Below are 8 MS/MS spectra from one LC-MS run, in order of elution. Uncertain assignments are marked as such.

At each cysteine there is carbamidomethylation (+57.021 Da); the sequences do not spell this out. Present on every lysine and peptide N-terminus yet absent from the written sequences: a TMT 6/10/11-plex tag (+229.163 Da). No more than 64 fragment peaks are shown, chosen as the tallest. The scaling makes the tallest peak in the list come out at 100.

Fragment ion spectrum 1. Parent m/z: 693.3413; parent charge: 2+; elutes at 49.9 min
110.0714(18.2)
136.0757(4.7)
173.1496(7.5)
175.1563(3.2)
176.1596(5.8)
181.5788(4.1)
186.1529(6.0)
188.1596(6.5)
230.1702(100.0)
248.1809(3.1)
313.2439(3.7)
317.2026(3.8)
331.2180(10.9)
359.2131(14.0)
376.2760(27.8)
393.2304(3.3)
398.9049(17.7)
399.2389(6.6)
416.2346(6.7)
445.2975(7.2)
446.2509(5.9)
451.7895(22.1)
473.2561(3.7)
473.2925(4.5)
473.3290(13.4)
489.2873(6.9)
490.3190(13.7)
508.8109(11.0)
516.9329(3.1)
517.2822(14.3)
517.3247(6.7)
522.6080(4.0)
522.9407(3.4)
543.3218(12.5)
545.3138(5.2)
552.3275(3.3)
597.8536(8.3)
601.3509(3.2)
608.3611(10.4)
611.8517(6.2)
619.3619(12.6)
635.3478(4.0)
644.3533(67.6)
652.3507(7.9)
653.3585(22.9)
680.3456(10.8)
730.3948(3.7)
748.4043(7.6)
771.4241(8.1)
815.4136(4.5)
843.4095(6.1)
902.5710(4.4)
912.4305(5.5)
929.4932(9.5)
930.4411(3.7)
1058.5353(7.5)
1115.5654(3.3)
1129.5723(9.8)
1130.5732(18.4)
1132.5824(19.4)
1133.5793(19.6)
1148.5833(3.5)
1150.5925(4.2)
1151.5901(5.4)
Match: EGTYYS[Phospho]K (firm)
Mods: phosphorylation on S6
Fragment matches:
110.0714(18.2) n/a
136.0757(4.7) Imm-Y
173.1496(7.5) n/a
175.1563(3.2) n/a
176.1596(5.8) n/a
181.5788(4.1) n/a
186.1529(6.0) n/a
188.1596(6.5) n/a
230.1702(100.0) intact tag
248.1809(3.1) n/a
313.2439(3.7) n/a
317.2026(3.8) n/a
331.2180(10.9) a1
359.2131(14.0) b1
376.2760(27.8) y1
393.2304(3.3) n/a
398.9049(17.7) n/a
399.2389(6.6) n/a
416.2346(6.7) b2
445.2975(7.2) y2-H3PO4
446.2509(5.9) n/a
451.7895(22.1) n/a
473.2561(3.7) n/a
473.2925(4.5) n/a
473.3290(13.4) n/a
489.2873(6.9) a3
490.3190(13.7) n/a
508.8109(11.0) n/a
516.9329(3.1) n/a
517.2822(14.3) b3
517.3247(6.7) n/a
522.6080(4.0) n/a
522.9407(3.4) n/a
543.3218(12.5) n/a
545.3138(5.2) n/a
552.3275(3.3) n/a
597.8536(8.3) n/a
601.3509(3.2) n/a
608.3611(10.4) y3-H3PO4
611.8517(6.2) n/a
619.3619(12.6) n/a
635.3478(4.0) n/a
644.3533(67.6) precursor-H3PO4^2+
652.3507(7.9) a4
653.3585(22.9) n/a
680.3456(10.8) b4
730.3948(3.7) n/a
748.4043(7.6) n/a
771.4241(8.1) y4-H3PO4
815.4136(4.5) a5
843.4095(6.1) b5
902.5710(4.4) n/a
912.4305(5.5) b6-H3PO4
929.4932(9.5) y6-H3PO4
930.4411(3.7) n/a
1058.5353(7.5) n/a
1115.5654(3.3) n/a
1129.5723(9.8) n/a
1130.5732(18.4) n/a
1132.5824(19.4) n/a
1133.5793(19.6) n/a
1148.5833(3.5) n/a
1150.5925(4.2) n/a
1151.5901(5.4) n/a

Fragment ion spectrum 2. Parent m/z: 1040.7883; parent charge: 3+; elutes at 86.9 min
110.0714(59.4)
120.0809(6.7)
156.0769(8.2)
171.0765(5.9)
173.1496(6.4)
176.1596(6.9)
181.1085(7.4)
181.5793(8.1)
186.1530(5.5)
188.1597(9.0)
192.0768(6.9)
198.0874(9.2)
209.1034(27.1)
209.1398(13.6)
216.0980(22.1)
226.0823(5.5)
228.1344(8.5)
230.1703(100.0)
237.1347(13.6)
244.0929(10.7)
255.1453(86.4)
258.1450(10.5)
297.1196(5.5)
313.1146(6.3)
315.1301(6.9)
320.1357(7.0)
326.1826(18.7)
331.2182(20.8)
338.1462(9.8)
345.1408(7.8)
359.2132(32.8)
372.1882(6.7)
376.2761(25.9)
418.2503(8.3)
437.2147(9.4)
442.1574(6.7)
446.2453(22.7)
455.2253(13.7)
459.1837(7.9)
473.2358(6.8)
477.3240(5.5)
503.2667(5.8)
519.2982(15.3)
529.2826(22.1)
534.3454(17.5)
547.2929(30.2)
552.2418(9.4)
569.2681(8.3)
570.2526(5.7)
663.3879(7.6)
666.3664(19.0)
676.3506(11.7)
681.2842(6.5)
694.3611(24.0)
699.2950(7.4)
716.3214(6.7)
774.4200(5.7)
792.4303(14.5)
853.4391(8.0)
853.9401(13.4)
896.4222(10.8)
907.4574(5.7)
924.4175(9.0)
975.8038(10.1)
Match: ESTFPS[Phospho]EDDVT[Phospho]FRQNADEEGTK (firm)
Mods: phosphorylation on S6 and phosphorylation on T11
Fragment matches:
110.0714(59.4) n/a
120.0809(6.7) Imm-F
156.0769(8.2) n/a
171.0765(5.9) n/a
173.1496(6.4) n/a
176.1596(6.9) n/a
181.1085(7.4) n/a
181.5793(8.1) n/a
186.1530(5.5) n/a
188.1597(9.0) n/a
192.0768(6.9) n/a
198.0874(9.2) n/a
209.1034(27.1) n/a
209.1398(13.6) n/a
216.0980(22.1) n/a
226.0823(5.5) n/a
228.1344(8.5) n/a
230.1703(100.0) intact tag
237.1347(13.6) n/a
244.0929(10.7) n/a
255.1453(86.4) n/a
258.1450(10.5) n/a
297.1196(5.5) n/a
313.1146(6.3) n/a
315.1301(6.9) n/a
320.1357(7.0) n/a
326.1826(18.7) n/a
331.2182(20.8) a1
338.1462(9.8) n/a
345.1408(7.8) n/a
359.2132(32.8) b1
372.1882(6.7) n/a
376.2761(25.9) y1
418.2503(8.3) a2
437.2147(9.4) n/a
442.1574(6.7) n/a
446.2453(22.7) b2
455.2253(13.7) n/a
459.1837(7.9) n/a
473.2358(6.8) n/a
477.3240(5.5) y2
503.2667(5.8) n/a
519.2982(15.3) a3
529.2826(22.1) b3-H2O
534.3454(17.5) y3
547.2929(30.2) b3
552.2418(9.4) n/a
569.2681(8.3) n/a
570.2526(5.7) n/a
663.3879(7.6) y4
666.3664(19.0) a4
676.3506(11.7) b4-H2O
681.2842(6.5) n/a
694.3611(24.0) b4
699.2950(7.4) n/a
716.3214(6.7) n/a
774.4200(5.7) y5-H2O
792.4303(14.5) y5
853.4391(8.0) y13-H3PO4^2+
853.9401(13.4) y13-H3PO4^2+ 13C
896.4222(10.8) n/a
907.4574(5.7) y6
924.4175(9.0) n/a
975.8038(10.1) n/a

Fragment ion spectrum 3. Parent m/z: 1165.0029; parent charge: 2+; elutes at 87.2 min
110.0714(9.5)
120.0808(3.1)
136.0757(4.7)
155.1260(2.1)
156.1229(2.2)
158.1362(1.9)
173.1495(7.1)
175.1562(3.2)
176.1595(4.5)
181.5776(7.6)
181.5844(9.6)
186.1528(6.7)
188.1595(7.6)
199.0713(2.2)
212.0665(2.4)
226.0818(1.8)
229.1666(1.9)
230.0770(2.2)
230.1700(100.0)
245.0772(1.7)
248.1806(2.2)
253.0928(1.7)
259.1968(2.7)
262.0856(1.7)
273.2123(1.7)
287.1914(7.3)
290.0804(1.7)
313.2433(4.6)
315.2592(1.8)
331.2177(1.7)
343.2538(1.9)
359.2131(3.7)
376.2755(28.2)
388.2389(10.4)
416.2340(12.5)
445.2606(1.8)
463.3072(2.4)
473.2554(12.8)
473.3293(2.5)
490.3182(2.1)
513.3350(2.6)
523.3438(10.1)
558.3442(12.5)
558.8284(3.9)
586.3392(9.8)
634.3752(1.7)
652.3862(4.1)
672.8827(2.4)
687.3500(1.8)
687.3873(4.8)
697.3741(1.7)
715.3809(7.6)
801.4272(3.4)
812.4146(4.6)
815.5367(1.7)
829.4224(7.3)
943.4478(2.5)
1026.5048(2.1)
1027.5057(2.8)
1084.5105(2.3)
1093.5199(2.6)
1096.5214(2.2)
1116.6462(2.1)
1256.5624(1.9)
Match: GEGLENM[Oxidation]NS[Phospho]EMCEFK (good) or GEGLENMNS[Phospho]EM[Oxidation]CEFK (speculative)
Mods: oxidation on M7 and phosphorylation on S9
Fragment matches (first sequence):
110.0714(9.5) n/a
120.0808(3.1) Imm-F
136.0757(4.7) n/a
155.1260(2.1) n/a
156.1229(2.2) n/a
158.1362(1.9) n/a
173.1495(7.1) n/a
175.1562(3.2) n/a
176.1595(4.5) n/a
181.5776(7.6) n/a
181.5844(9.6) n/a
186.1528(6.7) n/a
188.1595(7.6) n/a
199.0713(2.2) n/a
212.0665(2.4) n/a
226.0818(1.8) n/a
229.1666(1.9) n/a
230.0770(2.2) n/a
230.1700(100.0) intact tag
245.0772(1.7) n/a
248.1806(2.2) n/a
253.0928(1.7) n/a
259.1968(2.7) a1
262.0856(1.7) n/a
273.2123(1.7) n/a
287.1914(7.3) b1
290.0804(1.7) n/a
313.2433(4.6) n/a
315.2592(1.8) n/a
331.2177(1.7) n/a
343.2538(1.9) n/a
359.2131(3.7) n/a
376.2755(28.2) y1
388.2389(10.4) a2
416.2340(12.5) b2
445.2606(1.8) a3
463.3072(2.4) n/a
473.2554(12.8) b3
473.3293(2.5) n/a
490.3182(2.1) n/a
513.3350(2.6) n/a
523.3438(10.1) y2
558.3442(12.5) a4
558.8284(3.9) n/a
586.3392(9.8) b4
634.3752(1.7) y3-H2O
652.3862(4.1) y3
672.8827(2.4) n/a
687.3500(1.8) n/a
687.3873(4.8) a5
697.3741(1.7) b5-H2O
715.3809(7.6) b5
801.4272(3.4) a6
812.4146(4.6) y4
815.5367(1.7) n/a
829.4224(7.3) b6
943.4478(2.5) n/a
1026.5048(2.1) b8-CH4SO
1027.5057(2.8) n/a
1084.5105(2.3) n/a
1093.5199(2.6) n/a
1096.5214(2.2) n/a
1116.6462(2.1) n/a
1256.5624(1.9) n/a

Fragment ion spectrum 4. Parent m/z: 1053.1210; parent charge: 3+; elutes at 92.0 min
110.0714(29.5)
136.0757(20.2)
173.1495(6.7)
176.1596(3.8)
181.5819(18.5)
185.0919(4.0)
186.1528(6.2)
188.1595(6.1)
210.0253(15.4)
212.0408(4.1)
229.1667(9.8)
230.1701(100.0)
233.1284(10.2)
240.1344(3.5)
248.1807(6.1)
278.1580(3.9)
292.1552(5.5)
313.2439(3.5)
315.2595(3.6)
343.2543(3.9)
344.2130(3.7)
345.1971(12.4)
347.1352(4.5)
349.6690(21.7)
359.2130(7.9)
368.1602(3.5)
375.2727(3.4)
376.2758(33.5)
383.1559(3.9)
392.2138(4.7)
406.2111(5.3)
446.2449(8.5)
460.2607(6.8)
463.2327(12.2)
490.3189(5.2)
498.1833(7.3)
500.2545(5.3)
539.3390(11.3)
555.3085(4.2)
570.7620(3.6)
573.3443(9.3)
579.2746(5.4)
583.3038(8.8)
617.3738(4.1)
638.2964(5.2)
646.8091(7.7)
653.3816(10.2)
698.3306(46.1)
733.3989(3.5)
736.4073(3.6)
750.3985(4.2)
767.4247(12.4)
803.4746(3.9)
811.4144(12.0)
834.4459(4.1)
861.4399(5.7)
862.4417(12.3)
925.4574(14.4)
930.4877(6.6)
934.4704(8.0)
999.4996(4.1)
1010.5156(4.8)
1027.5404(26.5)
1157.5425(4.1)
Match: DTHDINYS[Phospho]YTTT[Phospho]DDVPYNNYK (speculative) or DTHDINYS[Phospho]YTT[Phospho]TDDVPYNNYK (speculative) or DTHDINYS[Phospho]YT[Phospho]TTDDVPYNNYK (speculative) or DTHDINYS[Phospho]Y[Phospho]TTTDDVPYNNYK (speculative)
Fragment matches (first sequence):
110.0714(29.5) Imm-H
136.0757(20.2) Imm-Y
173.1495(6.7) n/a
176.1596(3.8) n/a
181.5819(18.5) n/a
185.0919(4.0) n/a
186.1528(6.2) n/a
188.1595(6.1) n/a
210.0253(15.4) n/a
212.0408(4.1) n/a
229.1667(9.8) n/a
230.1701(100.0) intact tag
233.1284(10.2) n/a
240.1344(3.5) n/a
248.1807(6.1) n/a
278.1580(3.9) n/a
292.1552(5.5) b3^2+
313.2439(3.5) n/a
315.2595(3.6) n/a
343.2543(3.9) n/a
344.2130(3.7) n/a
345.1971(12.4) b1
347.1352(4.5) n/a
349.6690(21.7) b4^2+
359.2130(7.9) n/a
368.1602(3.5) n/a
375.2727(3.4) n/a
376.2758(33.5) y1
383.1559(3.9) n/a
392.2138(4.7) n/a
406.2111(5.3) b5^2+
446.2449(8.5) b2
460.2607(6.8) n/a
463.2327(12.2) b6^2+
490.3189(5.2) n/a
498.1833(7.3) n/a
500.2545(5.3) n/a
539.3390(11.3) y2
555.3085(4.2) a3
570.7620(3.6) n/a
573.3443(9.3) n/a
579.2746(5.4) b8-H3PO4^2+
583.3038(8.8) b3
617.3738(4.1) n/a
638.2964(5.2) n/a
646.8091(7.7) n/a
653.3816(10.2) y3
698.3306(46.1) b4
733.3989(3.5) n/a
736.4073(3.6) n/a
750.3985(4.2) y4-NH3
767.4247(12.4) y4
803.4746(3.9) n/a
811.4144(12.0) b5
834.4459(4.1) n/a
861.4399(5.7) n/a
862.4417(12.3) n/a
925.4574(14.4) b6
930.4877(6.6) y5
934.4704(8.0) n/a
999.4996(4.1) n/a
1010.5156(4.8) y6-NH3
1027.5404(26.5) y6
1157.5425(4.1) b8-H3PO4

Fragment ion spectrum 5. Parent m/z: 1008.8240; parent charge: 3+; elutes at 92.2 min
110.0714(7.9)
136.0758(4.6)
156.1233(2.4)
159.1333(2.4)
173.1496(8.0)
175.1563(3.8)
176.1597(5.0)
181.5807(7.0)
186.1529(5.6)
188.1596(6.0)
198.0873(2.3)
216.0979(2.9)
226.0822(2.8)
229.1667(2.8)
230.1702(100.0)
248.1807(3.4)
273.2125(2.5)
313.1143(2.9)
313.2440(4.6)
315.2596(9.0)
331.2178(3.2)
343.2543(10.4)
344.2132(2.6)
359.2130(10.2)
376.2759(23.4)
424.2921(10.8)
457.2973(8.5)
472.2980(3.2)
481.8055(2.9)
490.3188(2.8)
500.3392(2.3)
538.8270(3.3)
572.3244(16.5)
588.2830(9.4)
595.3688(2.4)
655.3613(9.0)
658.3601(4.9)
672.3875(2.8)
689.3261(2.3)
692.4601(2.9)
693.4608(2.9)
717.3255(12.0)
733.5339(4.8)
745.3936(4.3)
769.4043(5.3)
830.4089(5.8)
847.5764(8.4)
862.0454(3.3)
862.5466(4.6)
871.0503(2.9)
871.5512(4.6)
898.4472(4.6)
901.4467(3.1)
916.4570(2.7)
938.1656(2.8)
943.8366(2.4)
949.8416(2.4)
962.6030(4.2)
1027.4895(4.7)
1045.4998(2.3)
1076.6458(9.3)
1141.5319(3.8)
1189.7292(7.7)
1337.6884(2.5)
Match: LNDT[Phospho]NEENS[Phospho]TTNILNDNKK (speculative) or LNDT[Phospho]NEENSTT[Phospho]NILNDNKK (speculative) or LNDT[Phospho]NEENST[Phospho]TNILNDNKK (speculative) or LNDTNEENS[Phospho]T[Phospho]TNILNDNKK (speculative)
Fragment matches (first sequence):
110.0714(7.9) n/a
136.0758(4.6) n/a
156.1233(2.4) n/a
159.1333(2.4) n/a
173.1496(8.0) n/a
175.1563(3.8) n/a
176.1597(5.0) n/a
181.5807(7.0) n/a
186.1529(5.6) n/a
188.1596(6.0) n/a
198.0873(2.3) n/a
216.0979(2.9) n/a
226.0822(2.8) n/a
229.1667(2.8) n/a
230.1702(100.0) intact tag
248.1807(3.4) n/a
273.2125(2.5) n/a
313.1143(2.9) n/a
313.2440(4.6) n/a
315.2596(9.0) a1
331.2178(3.2) n/a
343.2543(10.4) b1
344.2132(2.6) n/a
359.2130(10.2) n/a
376.2759(23.4) y1
424.2921(10.8) y3^2+
457.2973(8.5) b2
472.2980(3.2) n/a
481.8055(2.9) y4^2+
490.3188(2.8) n/a
500.3392(2.3) n/a
538.8270(3.3) y5^2+
572.3244(16.5) b3
588.2830(9.4) n/a
595.3688(2.4) y6^2+
655.3613(9.0) b4-H3PO4
658.3601(4.9) n/a
672.3875(2.8) n/a
689.3261(2.3) n/a
692.4601(2.9) n/a
693.4608(2.9) n/a
717.3255(12.0) n/a
733.5339(4.8) y2
745.3936(4.3) n/a
769.4043(5.3) b5-H3PO4
830.4089(5.8) n/a
847.5764(8.4) y3
862.0454(3.3) n/a
862.5466(4.6) n/a
871.0503(2.9) n/a
871.5512(4.6) n/a
898.4472(4.6) b6-H3PO4
901.4467(3.1) n/a
916.4570(2.7) n/a
938.1656(2.8) n/a
943.8366(2.4) n/a
949.8416(2.4) n/a
962.6030(4.2) y4
1027.4895(4.7) b7-H3PO4
1045.4998(2.3) n/a
1076.6458(9.3) y5
1141.5319(3.8) b8-H3PO4
1189.7292(7.7) y6
1337.6884(2.5) n/a

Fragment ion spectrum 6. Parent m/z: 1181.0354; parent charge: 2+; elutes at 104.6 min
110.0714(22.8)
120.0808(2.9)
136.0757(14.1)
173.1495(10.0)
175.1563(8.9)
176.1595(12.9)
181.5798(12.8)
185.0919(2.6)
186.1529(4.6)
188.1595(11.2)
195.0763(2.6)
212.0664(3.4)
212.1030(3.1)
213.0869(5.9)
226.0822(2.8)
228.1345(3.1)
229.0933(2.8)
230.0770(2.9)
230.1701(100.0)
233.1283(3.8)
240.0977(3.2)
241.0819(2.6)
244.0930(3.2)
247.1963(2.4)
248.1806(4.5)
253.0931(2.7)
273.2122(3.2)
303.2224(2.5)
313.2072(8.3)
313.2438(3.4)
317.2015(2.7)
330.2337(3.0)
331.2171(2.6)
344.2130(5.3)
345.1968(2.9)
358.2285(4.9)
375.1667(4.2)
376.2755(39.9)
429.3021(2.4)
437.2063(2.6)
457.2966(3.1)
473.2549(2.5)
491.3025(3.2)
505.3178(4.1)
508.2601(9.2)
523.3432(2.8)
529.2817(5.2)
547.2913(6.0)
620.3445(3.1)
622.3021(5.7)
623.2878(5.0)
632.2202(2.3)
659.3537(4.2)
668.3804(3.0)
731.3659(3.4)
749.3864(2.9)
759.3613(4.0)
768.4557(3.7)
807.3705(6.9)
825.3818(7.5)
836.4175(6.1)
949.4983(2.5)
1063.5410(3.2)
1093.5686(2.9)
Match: TTDY[Phospho]DFM[Oxidation]VNISEEDK (fair) or TT[Phospho]DYDFM[Oxidation]VNISEEDK (speculative) or T[Phospho]TDYDFM[Oxidation]VNISEEDK (speculative)
Fragment matches (first sequence):
110.0714(22.8) n/a
120.0808(2.9) Imm-F
136.0757(14.1) Imm-Y
173.1495(10.0) n/a
175.1563(8.9) n/a
176.1595(12.9) n/a
181.5798(12.8) n/a
185.0919(2.6) n/a
186.1529(4.6) n/a
188.1595(11.2) n/a
195.0763(2.6) n/a
212.0664(3.4) n/a
212.1030(3.1) n/a
213.0869(5.9) n/a
226.0822(2.8) n/a
228.1345(3.1) n/a
229.0933(2.8) n/a
230.0770(2.9) n/a
230.1701(100.0) intact tag
233.1283(3.8) n/a
240.0977(3.2) n/a
241.0819(2.6) n/a
244.0930(3.2) n/a
247.1963(2.4) n/a
248.1806(4.5) n/a
253.0931(2.7) n/a
273.2122(3.2) n/a
303.2224(2.5) a1
313.2072(8.3) n/a
313.2438(3.4) n/a
317.2015(2.7) n/a
330.2337(3.0) n/a
331.2171(2.6) b1
344.2130(5.3) n/a
345.1968(2.9) n/a
358.2285(4.9) n/a
375.1667(4.2) n/a
376.2755(39.9) y1
429.3021(2.4) n/a
437.2063(2.6) n/a
457.2966(3.1) n/a
473.2549(2.5) n/a
491.3025(3.2) y2
505.3178(4.1) n/a
508.2601(9.2) n/a
523.3432(2.8) n/a
529.2817(5.2) b3-H2O
547.2913(6.0) b3
620.3445(3.1) y3
622.3021(5.7) n/a
623.2878(5.0) n/a
632.2202(2.3) n/a
659.3537(4.2) n/a
668.3804(3.0) n/a
731.3659(3.4) n/a
749.3864(2.9) y4
759.3613(4.0) n/a
768.4557(3.7) n/a
807.3705(6.9) n/a
825.3818(7.5) n/a
836.4175(6.1) y5
949.4983(2.5) y6
1063.5410(3.2) y7
1093.5686(2.9) n/a

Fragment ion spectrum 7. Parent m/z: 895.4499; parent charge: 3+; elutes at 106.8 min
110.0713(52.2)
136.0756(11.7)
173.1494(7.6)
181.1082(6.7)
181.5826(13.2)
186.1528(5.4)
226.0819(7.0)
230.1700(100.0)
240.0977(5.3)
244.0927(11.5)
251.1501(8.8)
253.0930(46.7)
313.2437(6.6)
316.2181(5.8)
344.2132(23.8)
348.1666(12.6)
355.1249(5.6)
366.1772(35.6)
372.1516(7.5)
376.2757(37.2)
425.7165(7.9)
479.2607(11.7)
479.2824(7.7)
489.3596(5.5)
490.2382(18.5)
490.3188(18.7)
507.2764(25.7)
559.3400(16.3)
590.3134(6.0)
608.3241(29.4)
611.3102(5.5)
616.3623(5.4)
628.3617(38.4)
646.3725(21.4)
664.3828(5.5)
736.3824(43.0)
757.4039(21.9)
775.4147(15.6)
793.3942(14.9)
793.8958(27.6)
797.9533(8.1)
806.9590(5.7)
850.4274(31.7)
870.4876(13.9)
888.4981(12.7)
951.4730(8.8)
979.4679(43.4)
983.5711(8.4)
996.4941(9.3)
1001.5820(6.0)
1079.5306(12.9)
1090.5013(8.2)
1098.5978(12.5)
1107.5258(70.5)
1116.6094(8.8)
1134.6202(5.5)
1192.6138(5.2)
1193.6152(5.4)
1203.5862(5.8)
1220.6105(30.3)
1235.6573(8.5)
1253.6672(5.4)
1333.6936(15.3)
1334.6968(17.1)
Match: NYTQNEQIIHDIIESS[Phospho]NK (good) or NYTQNEQIIHDIIES[Phospho]SNK (speculative)
Mods: phosphorylation on S16
Fragment matches (first sequence):
110.0713(52.2) Imm-H
136.0756(11.7) Imm-Y
173.1494(7.6) n/a
181.1082(6.7) n/a
181.5826(13.2) n/a
186.1528(5.4) n/a
226.0819(7.0) int. NE-H2O
230.1700(100.0) intact tag
240.0977(5.3) n/a
244.0927(11.5) int. NE
251.1501(8.8) int. IH
253.0930(46.7) int. HD
313.2437(6.6) n/a
316.2181(5.8) a1
344.2132(23.8) b1
348.1666(12.6) n/a
355.1249(5.6) n/a
366.1772(35.6) int. IHD
372.1516(7.5) int. QNE
376.2757(37.2) y1
425.7165(7.9) n/a
479.2607(11.7) int. IIHD
479.2824(7.7) a2
489.3596(5.5) n/a
490.2382(18.5) n/a
490.3188(18.7) y2
507.2764(25.7) b2
559.3400(16.3) y3-H3PO4
590.3134(6.0) b3-H2O
608.3241(29.4) b3
611.3102(5.5) n/a
616.3623(5.4) n/a
628.3617(38.4) n/a
646.3725(21.4) y4-H3PO4
664.3828(5.5) n/a
736.3824(43.0) b4
757.4039(21.9) n/a
775.4147(15.6) y5-H3PO4
793.3942(14.9) b11^2+
793.8958(27.6) b11^2+ 13C
797.9533(8.1) n/a
806.9590(5.7) n/a
850.4274(31.7) b5
870.4876(13.9) n/a
888.4981(12.7) y6-H3PO4
951.4730(8.8) a6
979.4679(43.4) b6
983.5711(8.4) n/a
996.4941(9.3) n/a
1001.5820(6.0) y7-H3PO4
1079.5306(12.9) a7
1090.5013(8.2) b7-NH3
1098.5978(12.5) n/a
1107.5258(70.5) b7
1116.6094(8.8) y8-H3PO4
1134.6202(5.5) n/a
1192.6138(5.2) a8
1193.6152(5.4) a8 13C
1203.5862(5.8) b8-NH3
1220.6105(30.3) b8
1235.6573(8.5) n/a
1253.6672(5.4) y9-H3PO4
1333.6936(15.3) b9
1334.6968(17.1) b9 13C

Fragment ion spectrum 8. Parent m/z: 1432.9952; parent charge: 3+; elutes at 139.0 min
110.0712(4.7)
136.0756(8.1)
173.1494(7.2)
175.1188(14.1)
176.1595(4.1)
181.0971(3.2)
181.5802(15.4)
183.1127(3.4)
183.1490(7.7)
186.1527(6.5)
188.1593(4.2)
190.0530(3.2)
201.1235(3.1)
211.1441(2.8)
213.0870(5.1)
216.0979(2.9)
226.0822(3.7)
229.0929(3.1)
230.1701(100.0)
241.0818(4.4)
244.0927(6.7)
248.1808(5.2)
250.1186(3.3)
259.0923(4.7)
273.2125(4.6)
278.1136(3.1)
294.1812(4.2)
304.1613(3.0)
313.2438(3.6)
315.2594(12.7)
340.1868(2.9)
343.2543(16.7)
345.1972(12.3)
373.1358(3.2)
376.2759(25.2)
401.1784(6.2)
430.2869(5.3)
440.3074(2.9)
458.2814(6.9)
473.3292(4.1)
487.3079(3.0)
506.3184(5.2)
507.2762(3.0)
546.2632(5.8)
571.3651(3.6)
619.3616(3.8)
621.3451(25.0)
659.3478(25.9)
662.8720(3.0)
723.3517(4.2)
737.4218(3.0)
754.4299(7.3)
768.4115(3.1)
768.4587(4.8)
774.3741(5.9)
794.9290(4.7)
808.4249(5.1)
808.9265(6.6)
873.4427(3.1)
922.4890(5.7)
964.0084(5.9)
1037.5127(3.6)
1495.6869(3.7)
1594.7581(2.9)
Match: IYDFKES[Phospho]YELNT[Phospho]PIENEVTENNYVDIQNER (tentative) or IYDFKES[Phospho]YELNTPIENEVT[Phospho]ENNYVDIQNER (speculative) or IYDFKES[Phospho]YELNTPIENEVTENNY[Phospho]VDIQNER (speculative)
Fragment matches (first sequence):
110.0712(4.7) n/a
136.0756(8.1) Imm-Y
173.1494(7.2) n/a
175.1188(14.1) y1
176.1595(4.1) n/a
181.0971(3.2) n/a
181.5802(15.4) n/a
183.1127(3.4) n/a
183.1490(7.7) n/a
186.1527(6.5) n/a
188.1593(4.2) n/a
190.0530(3.2) n/a
201.1235(3.1) n/a
211.1441(2.8) n/a
213.0870(5.1) n/a
216.0979(2.9) n/a
226.0822(3.7) n/a
229.0929(3.1) n/a
230.1701(100.0) intact tag
241.0818(4.4) n/a
244.0927(6.7) n/a
248.1808(5.2) n/a
250.1186(3.3) n/a
259.0923(4.7) n/a
273.2125(4.6) n/a
278.1136(3.1) n/a
294.1812(4.2) n/a
304.1613(3.0) y2
313.2438(3.6) n/a
315.2594(12.7) a1
340.1868(2.9) int. PIE
343.2543(16.7) b1
345.1972(12.3) n/a
373.1358(3.2) int. ENE
376.2759(25.2) n/a
401.1784(6.2) y3-NH3
430.2869(5.3) n/a
440.3074(2.9) n/a
458.2814(6.9) n/a
473.3292(4.1) n/a
487.3079(3.0) n/a
506.3184(5.2) b2
507.2762(3.0) n/a
546.2632(5.8) y4
571.3651(3.6) n/a
619.3616(3.8) n/a
621.3451(25.0) b3
659.3478(25.9) y5
662.8720(3.0) n/a
723.3517(4.2) n/a
737.4218(3.0) n/a
754.4299(7.3) n/a
768.4115(3.1) b4
768.4587(4.8) n/a
774.3741(5.9) y6
794.9290(4.7) n/a
808.4249(5.1) b9-H3PO4^2+
808.9265(6.6) b9-H3PO4^2+ 13C
873.4427(3.1) y7
922.4890(5.7) n/a
964.0084(5.9) n/a
1037.5127(3.6) n/a
1495.6869(3.7) n/a
1594.7581(2.9) n/a

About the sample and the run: The analysed material came from Plasmodium falciparum 3D7. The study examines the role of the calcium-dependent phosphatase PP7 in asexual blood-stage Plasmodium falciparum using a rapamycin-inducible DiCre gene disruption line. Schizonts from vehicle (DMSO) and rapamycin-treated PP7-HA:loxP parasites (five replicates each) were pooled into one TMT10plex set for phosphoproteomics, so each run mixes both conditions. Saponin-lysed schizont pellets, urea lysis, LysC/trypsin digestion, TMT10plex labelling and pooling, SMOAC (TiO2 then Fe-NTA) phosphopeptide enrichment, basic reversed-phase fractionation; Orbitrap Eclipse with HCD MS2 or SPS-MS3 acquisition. Experimental condition: strain: 3D7 DiCre PP7-HA:loxP; material: schizonts (saponin-lysed parasite pellet); medium: RPMI 1640 with Albumax II in human erythrocytes; extract: SMOAC phosphopeptide enrichment, basic reversed-phase fractionation; tmt channels: vehicle (DMSO) vs rapamycin-induced PP7 disruption, 5 each; fraction: fraction 4. Proteolytic enzyme: trypsin. MS instrument: Orbitrap Eclipse | fragmentation: HCD.